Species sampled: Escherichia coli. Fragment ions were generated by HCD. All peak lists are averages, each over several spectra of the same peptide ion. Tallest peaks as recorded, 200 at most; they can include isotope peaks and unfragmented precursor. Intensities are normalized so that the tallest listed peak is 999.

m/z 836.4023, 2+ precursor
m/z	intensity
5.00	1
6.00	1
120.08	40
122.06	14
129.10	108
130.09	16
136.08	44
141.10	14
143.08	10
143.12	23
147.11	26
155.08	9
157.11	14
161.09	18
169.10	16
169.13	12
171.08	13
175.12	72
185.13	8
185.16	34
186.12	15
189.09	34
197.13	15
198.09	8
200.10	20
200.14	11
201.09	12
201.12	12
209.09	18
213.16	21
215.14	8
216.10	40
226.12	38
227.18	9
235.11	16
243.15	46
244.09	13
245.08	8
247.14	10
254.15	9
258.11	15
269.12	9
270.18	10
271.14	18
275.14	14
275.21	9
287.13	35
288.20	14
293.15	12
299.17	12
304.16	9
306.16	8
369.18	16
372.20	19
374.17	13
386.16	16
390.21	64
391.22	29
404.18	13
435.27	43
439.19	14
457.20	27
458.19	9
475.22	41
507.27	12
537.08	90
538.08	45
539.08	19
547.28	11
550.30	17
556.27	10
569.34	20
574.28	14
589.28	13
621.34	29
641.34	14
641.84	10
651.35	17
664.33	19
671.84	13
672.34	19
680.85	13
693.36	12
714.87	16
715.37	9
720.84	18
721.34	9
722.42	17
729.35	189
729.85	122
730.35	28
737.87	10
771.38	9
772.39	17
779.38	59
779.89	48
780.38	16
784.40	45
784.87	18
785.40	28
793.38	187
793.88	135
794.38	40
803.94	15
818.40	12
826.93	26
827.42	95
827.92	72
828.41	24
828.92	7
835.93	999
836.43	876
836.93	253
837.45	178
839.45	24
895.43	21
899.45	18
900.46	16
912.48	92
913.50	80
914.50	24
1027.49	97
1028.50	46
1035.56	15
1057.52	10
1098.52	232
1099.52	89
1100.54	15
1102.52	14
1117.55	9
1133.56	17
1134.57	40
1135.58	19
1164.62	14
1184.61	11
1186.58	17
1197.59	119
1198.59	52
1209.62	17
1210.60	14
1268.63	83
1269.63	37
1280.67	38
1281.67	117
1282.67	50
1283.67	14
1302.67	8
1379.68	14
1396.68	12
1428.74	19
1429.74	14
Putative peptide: TSSQAVADQYADFLR
Assignment confidence: firm
Runners-up: none close
Mods: none
Calculated mass: 1670.7900 Da
Intensity explained: 21%
Bond coverage: 12 of 14
Interpreted peaks: 120.08 imm(F), 136.08 imm(Y), 157.11 y1-H2O, 161.09 a2, 171.08 b2-H2O, 175.12 y1, 189.09 b2, 258.11 b3-H2O, 269.12 int. SQA-H2O, 287.13 int. SQA, 288.20 y2, 299.17 int. QAV, 374.17 int. SSQA, 386.16 b4-H2O, 404.18 b4, 435.27 y3, 457.20 b5-H2O, 458.19 b5-NH3, 475.22 b5, 550.30 y4, 556.27 b6-H2O, 574.28 b6, 621.34 y5, 784.40 y6, 785.40 y6 isotope, 895.43 y7-NH3, 1027.49 y8, 1028.50 y8 isotope, 1098.52 y9, 1099.52 y9 isotope, 1100.54 y9 2nd isotope, 1197.59 y10, 1198.59 y10 isotope, 1268.63 y11, 1269.63 y11 isotope, 1396.68 y12